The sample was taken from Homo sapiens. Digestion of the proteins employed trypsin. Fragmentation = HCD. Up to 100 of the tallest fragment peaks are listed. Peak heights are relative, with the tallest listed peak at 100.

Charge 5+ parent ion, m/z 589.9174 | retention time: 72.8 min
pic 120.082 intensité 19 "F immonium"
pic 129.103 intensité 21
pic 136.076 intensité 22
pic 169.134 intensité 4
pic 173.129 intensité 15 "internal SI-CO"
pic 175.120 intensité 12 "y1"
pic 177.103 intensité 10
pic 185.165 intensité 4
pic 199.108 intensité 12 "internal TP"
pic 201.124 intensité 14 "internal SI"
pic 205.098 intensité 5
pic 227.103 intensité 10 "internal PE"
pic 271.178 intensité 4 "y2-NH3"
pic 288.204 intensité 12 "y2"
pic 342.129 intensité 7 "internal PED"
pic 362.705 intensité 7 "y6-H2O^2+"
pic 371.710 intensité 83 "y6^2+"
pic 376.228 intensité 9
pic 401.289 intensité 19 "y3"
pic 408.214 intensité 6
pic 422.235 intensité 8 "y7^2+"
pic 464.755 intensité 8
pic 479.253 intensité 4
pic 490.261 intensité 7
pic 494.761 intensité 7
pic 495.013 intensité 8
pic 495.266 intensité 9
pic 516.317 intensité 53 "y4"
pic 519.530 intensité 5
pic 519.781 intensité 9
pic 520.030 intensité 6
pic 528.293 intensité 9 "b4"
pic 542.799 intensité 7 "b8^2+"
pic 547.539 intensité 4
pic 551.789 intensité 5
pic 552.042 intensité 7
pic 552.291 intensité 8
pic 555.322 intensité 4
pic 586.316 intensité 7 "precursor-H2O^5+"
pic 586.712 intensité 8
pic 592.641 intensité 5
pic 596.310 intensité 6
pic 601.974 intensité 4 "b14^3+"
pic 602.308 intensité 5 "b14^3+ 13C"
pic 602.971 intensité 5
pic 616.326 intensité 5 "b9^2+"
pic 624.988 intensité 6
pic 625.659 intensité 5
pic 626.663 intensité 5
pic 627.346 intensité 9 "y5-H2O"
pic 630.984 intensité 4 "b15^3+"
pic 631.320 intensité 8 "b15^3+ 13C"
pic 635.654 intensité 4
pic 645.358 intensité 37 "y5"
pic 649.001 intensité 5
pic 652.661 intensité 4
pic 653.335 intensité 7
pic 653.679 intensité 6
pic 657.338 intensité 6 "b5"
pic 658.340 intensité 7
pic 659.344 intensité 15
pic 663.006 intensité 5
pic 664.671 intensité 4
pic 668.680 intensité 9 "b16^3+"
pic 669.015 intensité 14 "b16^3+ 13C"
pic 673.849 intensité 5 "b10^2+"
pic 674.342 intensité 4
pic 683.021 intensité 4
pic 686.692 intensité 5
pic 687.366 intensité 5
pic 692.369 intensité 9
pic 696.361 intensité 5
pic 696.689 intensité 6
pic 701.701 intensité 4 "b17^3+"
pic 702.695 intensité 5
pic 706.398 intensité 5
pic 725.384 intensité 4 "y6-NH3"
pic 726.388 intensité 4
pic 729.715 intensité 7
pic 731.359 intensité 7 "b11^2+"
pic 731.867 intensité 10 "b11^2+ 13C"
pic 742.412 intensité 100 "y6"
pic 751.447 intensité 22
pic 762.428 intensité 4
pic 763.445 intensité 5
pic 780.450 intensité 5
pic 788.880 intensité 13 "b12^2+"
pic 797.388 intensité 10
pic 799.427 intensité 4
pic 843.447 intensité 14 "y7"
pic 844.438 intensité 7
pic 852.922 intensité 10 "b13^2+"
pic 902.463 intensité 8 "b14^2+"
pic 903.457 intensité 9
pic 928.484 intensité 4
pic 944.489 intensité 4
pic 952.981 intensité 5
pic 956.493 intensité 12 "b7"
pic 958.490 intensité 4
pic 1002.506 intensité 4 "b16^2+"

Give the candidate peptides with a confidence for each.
{"RKQDEWIKFDDDKVSIVTPEDILR": "near certain"}

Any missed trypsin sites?
The missed-cleavage count is 4, with no cut after R1, K2, K8 and K13.

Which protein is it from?
Ubiquitin carboxyl-terminal hydrolase 14 (USP14, P54578), residues 442 to 465.